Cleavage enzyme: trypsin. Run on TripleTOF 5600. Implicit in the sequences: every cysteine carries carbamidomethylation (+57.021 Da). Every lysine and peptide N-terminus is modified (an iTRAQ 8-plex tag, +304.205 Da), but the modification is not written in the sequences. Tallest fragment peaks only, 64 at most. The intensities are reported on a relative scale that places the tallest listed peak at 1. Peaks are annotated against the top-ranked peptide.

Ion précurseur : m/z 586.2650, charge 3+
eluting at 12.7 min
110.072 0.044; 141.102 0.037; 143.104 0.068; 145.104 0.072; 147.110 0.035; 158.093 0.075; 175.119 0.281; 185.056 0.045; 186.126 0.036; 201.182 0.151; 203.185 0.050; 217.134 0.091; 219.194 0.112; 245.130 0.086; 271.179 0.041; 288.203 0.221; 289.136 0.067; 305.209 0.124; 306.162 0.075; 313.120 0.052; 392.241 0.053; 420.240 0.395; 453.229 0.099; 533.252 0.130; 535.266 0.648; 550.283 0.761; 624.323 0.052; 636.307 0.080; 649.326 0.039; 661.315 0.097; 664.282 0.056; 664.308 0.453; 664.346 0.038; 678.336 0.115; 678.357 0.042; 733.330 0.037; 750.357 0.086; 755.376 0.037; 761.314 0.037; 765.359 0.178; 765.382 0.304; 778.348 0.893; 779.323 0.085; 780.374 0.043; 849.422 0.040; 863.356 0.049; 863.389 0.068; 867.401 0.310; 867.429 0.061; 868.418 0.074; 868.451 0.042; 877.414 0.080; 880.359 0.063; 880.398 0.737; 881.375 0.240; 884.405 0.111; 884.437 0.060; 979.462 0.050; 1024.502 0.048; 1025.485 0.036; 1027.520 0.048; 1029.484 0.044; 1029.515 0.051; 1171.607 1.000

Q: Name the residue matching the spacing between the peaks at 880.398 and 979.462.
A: The residue mass of valine (V) is 99.068, which matches the gap of 99.064.

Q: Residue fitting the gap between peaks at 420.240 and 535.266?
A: The interval measures 115.026 and matches aspartate (D), residue mass 115.027.

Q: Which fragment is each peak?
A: 158.093 (y1-17), 175.119 (y1), 217.134 (internal PF-28), 245.130 (internal PF), 289.136 (y2-17), 305.209 (tag ion), 306.162 (y2), 392.241 (a1), 420.240 (b1), 453.229 (y3), 533.252 (y4-17), 535.266 (b2), 550.283 (y4), 636.307 (a3), 661.315 (y5-17), 664.308 (b3), 678.336 (y5), 750.357 (a4), 761.314 (b4-17), 765.382 (y6), 778.348 (b4), 849.422 (a5), 863.356 (y7-17), 877.414 (b5), 880.398 (y7), 979.462 (y8)

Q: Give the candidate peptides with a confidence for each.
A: DDENVN[+0.9840]SQPFMR (firm)

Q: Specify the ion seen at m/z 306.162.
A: m/z 306.162 is labelled y2, which refers to the last 2 residues (MR), charge 1+.